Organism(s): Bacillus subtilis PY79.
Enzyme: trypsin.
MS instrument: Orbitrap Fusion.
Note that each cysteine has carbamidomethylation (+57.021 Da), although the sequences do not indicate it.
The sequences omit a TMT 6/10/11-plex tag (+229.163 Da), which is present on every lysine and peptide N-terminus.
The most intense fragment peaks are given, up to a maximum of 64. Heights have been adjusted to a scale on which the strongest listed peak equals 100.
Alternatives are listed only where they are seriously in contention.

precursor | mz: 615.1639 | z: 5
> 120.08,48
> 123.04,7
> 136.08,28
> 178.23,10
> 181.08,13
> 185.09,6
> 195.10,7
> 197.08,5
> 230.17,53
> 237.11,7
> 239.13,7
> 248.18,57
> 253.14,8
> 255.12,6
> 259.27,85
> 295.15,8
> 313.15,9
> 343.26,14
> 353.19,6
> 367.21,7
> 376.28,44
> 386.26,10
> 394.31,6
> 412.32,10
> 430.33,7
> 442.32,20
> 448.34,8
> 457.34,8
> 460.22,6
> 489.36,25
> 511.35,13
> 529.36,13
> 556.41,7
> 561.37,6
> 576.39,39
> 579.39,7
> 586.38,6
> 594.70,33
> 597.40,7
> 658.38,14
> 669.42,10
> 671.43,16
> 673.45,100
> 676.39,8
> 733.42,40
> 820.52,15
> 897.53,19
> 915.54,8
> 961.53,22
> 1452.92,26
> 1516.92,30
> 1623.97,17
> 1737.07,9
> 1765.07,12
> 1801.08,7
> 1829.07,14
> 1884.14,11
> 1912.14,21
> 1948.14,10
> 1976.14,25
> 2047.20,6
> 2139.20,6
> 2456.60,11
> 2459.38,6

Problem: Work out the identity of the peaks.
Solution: 120.08: imm F; 136.08: imm Y; 185.09: int. PS; 230.17: whole tag; 313.15: int. PSGA; 343.26: b1; 376.28: y1; 442.32: b2; 457.34: int. VK; 460.22: int. PSGAF; 489.36: y2; 511.35: b3-H2O; 529.36: b3; 556.41: int. VVK; 576.39: y3; 658.38: b4-H2O; 669.42: b5-CH4SO; 671.43: int. DVVK; 673.45: y4; 676.39: b4; 733.42: b5; 820.52: y5; 897.53: b7-CH4SO; 961.53: b7; 1452.92: b10-CH4SO; 1516.92: b10; 1765.07: b14-CH4SO; 1801.08: a14; 1829.07: b14; 1912.14: b15-CH4SO; 1948.14: a15; 1976.14: b15; 2139.20: b16

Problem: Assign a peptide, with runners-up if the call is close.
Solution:
- LVSM[+15.9949]GLDVVKPSGAFYIFPSIK - 0.99

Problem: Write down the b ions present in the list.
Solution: b1, b2, b3, b4, b5, b7, b10, b14, b15 and b16.

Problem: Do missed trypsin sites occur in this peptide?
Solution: Missed cleavages: none.

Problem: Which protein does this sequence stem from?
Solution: Probable N-acetyl-LL-diaminopimelate aminotransferase (dapX, P16524), residues 301 to 322.